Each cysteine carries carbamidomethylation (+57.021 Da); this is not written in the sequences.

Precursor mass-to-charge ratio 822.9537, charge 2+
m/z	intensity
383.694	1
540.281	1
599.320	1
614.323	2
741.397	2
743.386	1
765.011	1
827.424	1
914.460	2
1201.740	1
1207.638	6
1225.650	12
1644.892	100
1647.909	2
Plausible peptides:
* KVQENVESGKNSVVK, probability 0.60
* none of these, probability 0.40
Neutral mass: 1643.893 Da
Ions assigned: 599.320 [b5] | 741.397 [b14-NH3^2+] | 827.424 [b7] | 914.460 [b8] | 1644.892 [parent]

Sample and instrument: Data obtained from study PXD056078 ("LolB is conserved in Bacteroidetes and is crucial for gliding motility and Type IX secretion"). The sample originates from Flavobacterium johnsoniae. The digest was prepared with trypsin. The experiment used timsTOF Pro as its mass spectrometer.